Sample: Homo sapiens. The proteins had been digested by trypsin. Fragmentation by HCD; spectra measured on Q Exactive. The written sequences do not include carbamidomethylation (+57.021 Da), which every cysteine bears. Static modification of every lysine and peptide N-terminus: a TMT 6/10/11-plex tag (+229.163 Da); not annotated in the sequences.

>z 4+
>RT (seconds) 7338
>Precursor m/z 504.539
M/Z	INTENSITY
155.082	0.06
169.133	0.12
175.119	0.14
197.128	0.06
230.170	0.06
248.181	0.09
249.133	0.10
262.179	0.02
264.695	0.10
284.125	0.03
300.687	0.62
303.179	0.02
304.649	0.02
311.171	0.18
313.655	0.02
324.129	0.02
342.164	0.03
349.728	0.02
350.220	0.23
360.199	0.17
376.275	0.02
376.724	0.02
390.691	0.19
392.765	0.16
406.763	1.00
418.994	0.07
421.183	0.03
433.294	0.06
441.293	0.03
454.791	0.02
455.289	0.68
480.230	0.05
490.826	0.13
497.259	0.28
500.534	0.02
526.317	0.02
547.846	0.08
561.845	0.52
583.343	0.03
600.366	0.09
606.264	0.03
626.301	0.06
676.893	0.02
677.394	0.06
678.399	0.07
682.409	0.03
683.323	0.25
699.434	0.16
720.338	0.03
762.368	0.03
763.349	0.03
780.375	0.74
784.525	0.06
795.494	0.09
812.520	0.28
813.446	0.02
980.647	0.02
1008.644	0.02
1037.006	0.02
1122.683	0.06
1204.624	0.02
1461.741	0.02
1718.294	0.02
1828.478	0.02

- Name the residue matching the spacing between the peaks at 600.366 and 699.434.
  A gap of 99.068 fits valine (V), residue mass 99.068.

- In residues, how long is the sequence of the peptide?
  Residue count: 16.

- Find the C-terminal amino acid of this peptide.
  R (arginine).

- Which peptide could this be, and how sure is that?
  RVDVIPVNLPGEHGQR (99%)

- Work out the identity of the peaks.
  PG internal (155.08) | PV-28 internal (169.13) | y1 (175.12) | PV internal (197.13) | whole tag (230.17) | y4^2 (249.13) | PGE internal (284.13) | b3^2 (300.69) | y2 (303.18) | y5-18^2 (304.65) | PVN internal (311.17) | y5^2 (313.66) | GEH internal (324.13) | y6^2 (342.16) | b4^2 (350.22) | y3 (360.20) | y7^2 (390.69) | b5^2 (406.76) | PGEH internal (421.18) | b6^2 (455.29) | y4-17 (480.23) | y4 (497.26) | b8^2 (561.85) | b3-17 (583.34) | b3 (600.37) | PGEHGQ internal (606.26) | y5 (626.30) | b4-17 (682.41) | y6 (683.32) | b4 (699.43) | y7-18 (762.37) | y7-17 (763.35) | y7 (780.38) | a5 (784.53) | b5-17 (795.49) | b5 (812.52) | a7 (980.65) | b7 (1008.64) | b8 (1122.68)

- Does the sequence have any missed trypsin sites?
  Missed sites: 1, after R1.

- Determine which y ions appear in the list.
  y1, y2, y3, y4, y5, y6 and y7.